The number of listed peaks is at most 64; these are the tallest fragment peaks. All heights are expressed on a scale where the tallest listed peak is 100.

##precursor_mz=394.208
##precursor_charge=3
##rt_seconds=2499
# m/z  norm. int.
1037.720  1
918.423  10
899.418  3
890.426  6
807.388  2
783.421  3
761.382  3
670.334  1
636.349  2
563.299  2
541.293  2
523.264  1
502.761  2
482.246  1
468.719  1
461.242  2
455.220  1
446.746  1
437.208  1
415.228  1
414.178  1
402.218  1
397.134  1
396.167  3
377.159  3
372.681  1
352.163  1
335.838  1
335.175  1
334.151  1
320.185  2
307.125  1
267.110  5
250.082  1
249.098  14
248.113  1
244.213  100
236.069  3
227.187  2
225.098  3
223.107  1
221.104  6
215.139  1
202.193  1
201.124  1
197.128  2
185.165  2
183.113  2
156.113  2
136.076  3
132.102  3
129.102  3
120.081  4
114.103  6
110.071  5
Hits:
* EHFKQHELL, probability 0.99
Modified residues: none
Explained intensity: 23%
Backbone bonds with an ion: 6 of 8
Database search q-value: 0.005
Measured neutral mass: 1179.602 Da
What each peak is:
b2-H2O: 249.098
b7-H2O: 918.423
b2: 267.110
H immonium: 110.071
F immonium: 120.081
y1: 132.102
b3-H2O: 396.167
b6: 807.388
int. HFKQ: 541.293
int. KQHE: 523.264
b7 2+: 468.719
b5: 670.334
b3: 414.178

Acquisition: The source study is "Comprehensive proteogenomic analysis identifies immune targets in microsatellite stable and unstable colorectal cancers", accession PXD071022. Sample species: Homo sapiens. Sample conditions: material: primary tumor tissue (colon); clinical group: colorectal adenocarcinoma; extract: HLA class I peptides (W6/32 immunoprecipitation). Measurement was carried out with no protease digestion. Acquisition instrument: Orbitrap Ascend.